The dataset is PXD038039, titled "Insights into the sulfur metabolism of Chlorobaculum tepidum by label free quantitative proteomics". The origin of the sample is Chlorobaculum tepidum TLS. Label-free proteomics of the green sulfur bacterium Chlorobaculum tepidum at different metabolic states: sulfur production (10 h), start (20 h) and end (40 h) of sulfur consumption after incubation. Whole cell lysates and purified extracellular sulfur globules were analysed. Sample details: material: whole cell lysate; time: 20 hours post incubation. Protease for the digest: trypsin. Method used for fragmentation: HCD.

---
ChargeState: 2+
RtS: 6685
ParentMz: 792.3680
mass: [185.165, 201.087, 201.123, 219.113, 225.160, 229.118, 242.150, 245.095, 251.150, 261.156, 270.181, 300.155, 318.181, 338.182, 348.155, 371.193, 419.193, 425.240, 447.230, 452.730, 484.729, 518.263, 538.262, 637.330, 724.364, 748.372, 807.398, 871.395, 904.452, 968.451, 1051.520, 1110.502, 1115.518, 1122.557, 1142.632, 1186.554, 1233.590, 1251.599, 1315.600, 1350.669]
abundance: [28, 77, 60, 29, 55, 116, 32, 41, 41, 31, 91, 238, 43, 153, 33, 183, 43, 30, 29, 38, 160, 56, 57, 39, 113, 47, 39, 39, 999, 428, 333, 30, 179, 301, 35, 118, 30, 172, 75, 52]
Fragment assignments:
261.156 → y3
447.230 → y4
518.263 → y5
1110.502 → y9
185.165 → a2
Likeliest peptide: VIM[Oxidation]NWEYNAWGGK, probable
Mods: oxidation on M3; Elemental formula: C73H102N18O20S; Calculated monoisotopic mass: 1582.7238 Da; Precursor mass error: -1.5 ppm; Intensity explained: 4%; Bond coverage: 4 of 12; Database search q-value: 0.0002; From protein: Agmatine deiminase (CT1508, Q8KCB6); Position in protein: 114-126; Species: Chlorobaculum tepidum; Order not shown by the fragments: V1-N4, W5-N8, G11-K13
Probably mixed in: VAVEAFPM[Oxidation]SVAEYR (2+), giving b3 270.181, y2 338.182, y4 538.262, y5 637.330, y6 724.364, y7 871.395, y8 968.451, y9 1115.518, y10 1186.554, y11 1315.600